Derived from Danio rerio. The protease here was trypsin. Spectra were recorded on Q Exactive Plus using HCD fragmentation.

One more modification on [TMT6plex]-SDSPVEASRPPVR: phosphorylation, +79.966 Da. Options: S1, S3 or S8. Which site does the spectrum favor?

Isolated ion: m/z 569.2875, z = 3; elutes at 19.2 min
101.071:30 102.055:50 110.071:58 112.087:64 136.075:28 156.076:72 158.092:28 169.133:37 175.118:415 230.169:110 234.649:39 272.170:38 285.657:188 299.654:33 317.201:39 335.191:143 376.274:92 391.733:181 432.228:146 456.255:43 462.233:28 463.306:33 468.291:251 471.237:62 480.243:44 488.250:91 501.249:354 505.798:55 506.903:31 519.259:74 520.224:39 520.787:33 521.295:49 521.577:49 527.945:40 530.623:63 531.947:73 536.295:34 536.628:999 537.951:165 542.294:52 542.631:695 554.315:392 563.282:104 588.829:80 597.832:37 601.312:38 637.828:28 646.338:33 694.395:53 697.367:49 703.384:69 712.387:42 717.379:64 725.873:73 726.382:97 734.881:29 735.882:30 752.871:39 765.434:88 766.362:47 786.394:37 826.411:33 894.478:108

Site: S3. Peptide: [TMT6plex]-SDS[Phospho]PVEASRPPVR. There is a fit between b1 at 317.201 and b2 at 432.228 and S3, and none between b1 at 317.201 and b2 at 432.228 and S1. Localization to S3 is in line with y7^2+ at 391.733, y8^2+ at 456.255 and y10^2+ at 554.315; localization to S8 is not.

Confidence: 0.99
Identified fragments: 175.12 y1; 468.29 y4; 234.65 y4^2+; 391.73 y7^2+; 456.26 y8^2+; 554.32 y10^2+; 317.20 b1; 432.23 b2; 766.36 b12^2+; 158.09 y1-17; 694.40 y6-17; 765.43 y7-17; 894.48 y8-17; 588.83 y11-98^2+; 646.34 y12-98^2+; 501.25 b3-98; 697.37 b5-98; 826.41 b6-98; 717.38 b12-98^2+; 536.63 prec-98^3+; 563.28 prec-18^3+; 102.06 Imm-E; 112.09 Imm-R-17; 230.17 whole tag